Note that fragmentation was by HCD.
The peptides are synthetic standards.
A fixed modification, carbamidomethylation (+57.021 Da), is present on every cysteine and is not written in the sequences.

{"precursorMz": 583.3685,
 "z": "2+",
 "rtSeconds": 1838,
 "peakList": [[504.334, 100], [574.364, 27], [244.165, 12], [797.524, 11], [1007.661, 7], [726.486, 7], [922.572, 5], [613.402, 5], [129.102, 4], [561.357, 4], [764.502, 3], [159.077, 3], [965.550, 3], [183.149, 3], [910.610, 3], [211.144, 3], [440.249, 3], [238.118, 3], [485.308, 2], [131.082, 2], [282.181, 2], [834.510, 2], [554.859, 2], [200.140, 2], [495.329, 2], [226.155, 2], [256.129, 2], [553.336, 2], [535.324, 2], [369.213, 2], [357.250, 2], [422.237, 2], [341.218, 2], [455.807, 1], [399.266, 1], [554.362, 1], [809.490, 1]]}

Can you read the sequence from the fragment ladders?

From precursor m/z 583.3685 and charge 2+, the neutral mass comes to 1164.722 Da.

y series, C-terminal residue first, counted from water plus a proton (19.018):
y2 244.165: +225.147 = a mass that would fit K + P
y3 357.250: +113.085 = L/I
y4 485.308: +128.058 = Q
y5 613.402: +128.094 = K
y6 726.486: +113.084 = L/I
y7 797.524: +71.038 = A
y8 910.610: +113.086 = L/I
y9 1007.661: +97.051 = P
MH+ minus the last y ion: 158.07 = a mass that would fit A + S, or G + T

Take a proton (1.007) as the start and read the b series from the N-terminus:
b2 159.077: +158.070 = a mass that would fit A + S, or G + T
b3 256.129: +97.052 = P
b4 369.213: +113.084 = L/I
b5 440.249: +71.036 = A
b6 553.336: +113.087 = L/I
b8 809.490: +256.154 = a mass that would fit K + Q
b9 922.572: +113.082 = L/I
From the last b ion to the whole peptide (MH+ - H2O): 225.15 = a mass that would fit K + P

Partial sequence: (158.070 Da)PLALKQL(225.147 Da). Leu and Ile weigh the same, so both are written L.

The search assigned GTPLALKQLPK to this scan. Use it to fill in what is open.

158.070 = GT (calculated 158.069)
225.147 = PK (calculated 225.148)
Whole peptide: calculated 1164.723 Da, measured 1164.722.

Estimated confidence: 99%
Assigned peaks: 129.102 y1-H2O, 131.082 a2, 159.077 b2, 183.149 int(PL-CO), 211.144 int(PL), 226.155 y2-H2O, 238.118 b3-H2O, 244.165 y2, 256.129 b3, 282.181 int(PLA), 341.218 b7++, 357.250 y3, 369.213 b4, 399.266 y7++, 422.237 b5-H2O, 440.249 b5, 455.807 y8++, 485.308 y4, 504.334 y9++, 535.324 b6-H2O, 553.336 b6, 554.859 y10++, 574.364 prec-H2O++, 613.402 y5, 726.486 y6, 797.524 y7, 809.490 b8, 910.610 y8, 922.572 b9, 1007.661 y9